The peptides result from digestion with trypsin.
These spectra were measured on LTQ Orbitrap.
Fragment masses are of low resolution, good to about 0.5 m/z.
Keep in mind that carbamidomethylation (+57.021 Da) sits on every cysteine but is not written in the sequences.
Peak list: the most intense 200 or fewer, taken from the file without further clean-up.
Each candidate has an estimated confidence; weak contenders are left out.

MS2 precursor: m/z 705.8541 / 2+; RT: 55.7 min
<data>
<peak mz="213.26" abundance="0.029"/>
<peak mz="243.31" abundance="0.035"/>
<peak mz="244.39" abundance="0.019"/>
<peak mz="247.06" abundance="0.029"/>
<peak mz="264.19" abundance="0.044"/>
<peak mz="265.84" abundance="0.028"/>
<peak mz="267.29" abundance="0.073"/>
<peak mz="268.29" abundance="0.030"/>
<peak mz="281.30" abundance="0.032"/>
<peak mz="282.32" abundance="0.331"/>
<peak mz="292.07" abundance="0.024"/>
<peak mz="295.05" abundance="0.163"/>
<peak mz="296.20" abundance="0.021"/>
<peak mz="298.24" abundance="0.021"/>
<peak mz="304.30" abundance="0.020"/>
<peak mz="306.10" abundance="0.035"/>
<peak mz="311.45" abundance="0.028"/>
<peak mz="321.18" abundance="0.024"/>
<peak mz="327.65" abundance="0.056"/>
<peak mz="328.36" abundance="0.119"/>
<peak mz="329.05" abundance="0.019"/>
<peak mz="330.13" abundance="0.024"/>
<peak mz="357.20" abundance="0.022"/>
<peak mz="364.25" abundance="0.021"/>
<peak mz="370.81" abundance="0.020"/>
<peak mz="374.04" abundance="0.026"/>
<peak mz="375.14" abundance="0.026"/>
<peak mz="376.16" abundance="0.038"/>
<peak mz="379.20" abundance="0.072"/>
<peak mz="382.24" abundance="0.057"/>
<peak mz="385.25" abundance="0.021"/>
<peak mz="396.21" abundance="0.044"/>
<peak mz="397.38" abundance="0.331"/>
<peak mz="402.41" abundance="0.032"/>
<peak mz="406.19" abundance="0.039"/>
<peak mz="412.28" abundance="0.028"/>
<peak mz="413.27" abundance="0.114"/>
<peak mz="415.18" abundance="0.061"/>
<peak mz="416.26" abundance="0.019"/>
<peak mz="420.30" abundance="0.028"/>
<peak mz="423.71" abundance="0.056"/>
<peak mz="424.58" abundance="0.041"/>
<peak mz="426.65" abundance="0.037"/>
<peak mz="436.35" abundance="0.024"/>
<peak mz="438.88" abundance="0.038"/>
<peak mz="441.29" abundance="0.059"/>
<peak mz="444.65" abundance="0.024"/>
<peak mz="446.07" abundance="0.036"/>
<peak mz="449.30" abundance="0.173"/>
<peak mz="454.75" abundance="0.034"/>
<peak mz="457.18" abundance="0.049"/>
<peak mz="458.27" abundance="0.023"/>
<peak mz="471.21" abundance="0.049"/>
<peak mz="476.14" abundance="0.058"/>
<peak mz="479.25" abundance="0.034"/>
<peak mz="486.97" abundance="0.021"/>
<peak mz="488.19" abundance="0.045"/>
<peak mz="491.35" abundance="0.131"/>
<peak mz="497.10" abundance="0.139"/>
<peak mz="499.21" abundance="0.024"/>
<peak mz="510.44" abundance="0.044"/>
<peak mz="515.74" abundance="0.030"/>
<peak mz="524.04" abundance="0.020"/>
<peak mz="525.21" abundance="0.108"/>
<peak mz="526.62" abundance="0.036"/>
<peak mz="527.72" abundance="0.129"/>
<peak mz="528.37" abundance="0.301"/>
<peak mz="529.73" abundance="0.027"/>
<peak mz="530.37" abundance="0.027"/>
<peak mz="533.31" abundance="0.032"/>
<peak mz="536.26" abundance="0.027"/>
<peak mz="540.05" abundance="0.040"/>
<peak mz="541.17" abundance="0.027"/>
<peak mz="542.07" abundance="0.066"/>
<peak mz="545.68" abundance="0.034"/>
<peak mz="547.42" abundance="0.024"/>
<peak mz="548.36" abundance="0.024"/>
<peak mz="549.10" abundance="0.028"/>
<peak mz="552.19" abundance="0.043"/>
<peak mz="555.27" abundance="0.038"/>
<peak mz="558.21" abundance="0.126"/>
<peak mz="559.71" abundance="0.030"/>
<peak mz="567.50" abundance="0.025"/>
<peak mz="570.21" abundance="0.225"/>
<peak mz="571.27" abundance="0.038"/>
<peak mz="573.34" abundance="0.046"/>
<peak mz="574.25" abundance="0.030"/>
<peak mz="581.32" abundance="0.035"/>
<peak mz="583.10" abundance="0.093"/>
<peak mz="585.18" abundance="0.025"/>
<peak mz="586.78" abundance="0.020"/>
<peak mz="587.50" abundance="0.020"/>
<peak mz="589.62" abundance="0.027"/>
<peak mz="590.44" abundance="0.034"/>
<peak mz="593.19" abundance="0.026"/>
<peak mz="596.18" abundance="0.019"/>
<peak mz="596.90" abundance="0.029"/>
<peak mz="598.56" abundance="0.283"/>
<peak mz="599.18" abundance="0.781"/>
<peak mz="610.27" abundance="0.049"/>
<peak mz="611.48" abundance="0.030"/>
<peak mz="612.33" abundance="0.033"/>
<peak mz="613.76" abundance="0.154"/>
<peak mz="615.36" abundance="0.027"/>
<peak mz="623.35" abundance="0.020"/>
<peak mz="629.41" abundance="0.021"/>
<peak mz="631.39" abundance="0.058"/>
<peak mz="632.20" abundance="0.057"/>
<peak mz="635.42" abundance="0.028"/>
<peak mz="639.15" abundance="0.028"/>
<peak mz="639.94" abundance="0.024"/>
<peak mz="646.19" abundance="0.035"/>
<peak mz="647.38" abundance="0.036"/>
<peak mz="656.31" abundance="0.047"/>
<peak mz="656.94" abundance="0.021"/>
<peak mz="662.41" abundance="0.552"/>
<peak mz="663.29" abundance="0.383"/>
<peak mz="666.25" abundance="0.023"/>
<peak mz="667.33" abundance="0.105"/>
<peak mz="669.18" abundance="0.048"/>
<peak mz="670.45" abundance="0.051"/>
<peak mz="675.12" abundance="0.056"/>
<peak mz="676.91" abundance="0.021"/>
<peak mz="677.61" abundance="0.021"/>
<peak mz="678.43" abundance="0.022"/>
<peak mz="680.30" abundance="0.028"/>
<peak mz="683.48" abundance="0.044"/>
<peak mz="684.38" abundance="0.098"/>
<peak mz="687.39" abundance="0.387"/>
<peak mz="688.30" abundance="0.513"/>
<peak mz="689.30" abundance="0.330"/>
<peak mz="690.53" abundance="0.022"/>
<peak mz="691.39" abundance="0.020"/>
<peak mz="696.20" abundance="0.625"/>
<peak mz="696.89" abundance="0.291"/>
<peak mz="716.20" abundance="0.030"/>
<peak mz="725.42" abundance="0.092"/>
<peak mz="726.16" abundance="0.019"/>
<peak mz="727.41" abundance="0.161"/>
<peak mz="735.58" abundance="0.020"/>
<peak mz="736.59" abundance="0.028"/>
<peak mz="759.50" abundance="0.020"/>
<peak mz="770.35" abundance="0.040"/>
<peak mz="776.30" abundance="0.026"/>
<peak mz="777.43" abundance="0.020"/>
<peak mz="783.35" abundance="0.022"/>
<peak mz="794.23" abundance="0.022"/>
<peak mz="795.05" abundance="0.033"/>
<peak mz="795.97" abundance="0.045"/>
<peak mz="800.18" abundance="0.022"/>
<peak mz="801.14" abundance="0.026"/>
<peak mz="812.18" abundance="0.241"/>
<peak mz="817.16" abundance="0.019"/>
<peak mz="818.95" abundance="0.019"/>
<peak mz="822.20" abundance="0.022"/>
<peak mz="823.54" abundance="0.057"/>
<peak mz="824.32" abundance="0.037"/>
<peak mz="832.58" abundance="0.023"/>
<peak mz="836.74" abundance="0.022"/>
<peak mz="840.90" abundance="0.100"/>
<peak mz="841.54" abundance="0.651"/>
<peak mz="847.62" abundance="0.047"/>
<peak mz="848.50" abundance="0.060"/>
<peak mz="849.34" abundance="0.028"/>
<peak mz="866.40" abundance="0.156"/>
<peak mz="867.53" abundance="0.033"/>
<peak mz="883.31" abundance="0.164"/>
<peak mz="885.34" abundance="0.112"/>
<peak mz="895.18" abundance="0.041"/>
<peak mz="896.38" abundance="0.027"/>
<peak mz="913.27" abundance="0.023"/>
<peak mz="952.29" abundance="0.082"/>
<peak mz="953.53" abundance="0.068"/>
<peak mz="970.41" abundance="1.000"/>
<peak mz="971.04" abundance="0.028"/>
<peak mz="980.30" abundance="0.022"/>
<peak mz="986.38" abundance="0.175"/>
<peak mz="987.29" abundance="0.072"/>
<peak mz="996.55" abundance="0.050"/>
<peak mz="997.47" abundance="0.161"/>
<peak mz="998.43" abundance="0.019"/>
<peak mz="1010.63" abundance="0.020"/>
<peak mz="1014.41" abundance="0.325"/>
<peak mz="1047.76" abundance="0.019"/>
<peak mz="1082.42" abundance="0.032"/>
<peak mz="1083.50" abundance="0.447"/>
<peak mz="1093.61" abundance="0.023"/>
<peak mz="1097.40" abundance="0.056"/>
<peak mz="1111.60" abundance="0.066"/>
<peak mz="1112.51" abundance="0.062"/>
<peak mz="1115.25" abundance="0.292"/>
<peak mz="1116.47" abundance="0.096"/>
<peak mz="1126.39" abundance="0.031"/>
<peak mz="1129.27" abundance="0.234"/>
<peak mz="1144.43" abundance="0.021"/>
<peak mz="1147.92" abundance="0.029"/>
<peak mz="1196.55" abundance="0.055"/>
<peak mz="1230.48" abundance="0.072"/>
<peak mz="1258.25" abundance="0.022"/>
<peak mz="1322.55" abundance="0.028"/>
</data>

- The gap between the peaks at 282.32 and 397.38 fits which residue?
  The residue mass of aspartate (D) is 115.03, which matches the gap of 115.06.

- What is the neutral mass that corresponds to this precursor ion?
  Neutral mass: 1409.694 Da; formula: (m/z − 1.00728) × 2.

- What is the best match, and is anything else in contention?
  VDILENQAMDTR[+6.0201] [0.99]

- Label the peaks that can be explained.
  282.32 -> y2; 328.36 -> b3; 397.38 -> y3; 413.27 -> a4; 441.29 -> b4; 528.37 -> y4; 570.21 -> b5; 571.27 -> b5 M+1; 599.18 -> y5; 667.33 -> b6-NH3; 684.38 -> b6; 696.89 -> precursor-H2O 2+; 727.41 -> y6; 812.18 -> b7; 841.54 -> y7; 866.40 -> b8-NH3; 867.53 -> b8-NH3 M+1; 883.31 -> b8; 970.41 -> y8; 997.47 -> b9-NH3; 998.43 -> b9-NH3 M+1; 1014.41 -> b9; 1083.50 -> y9; 1129.27 -> b10; 1196.55 -> y10; 1230.48 -> b11

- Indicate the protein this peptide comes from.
  Glutathione S-transferase Mu 2 (Gstm2, P15626), residues 97 to 108.

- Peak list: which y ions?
  y2, y3, y4, y5, y6, y7, y8, y9 and y10.

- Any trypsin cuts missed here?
  None present.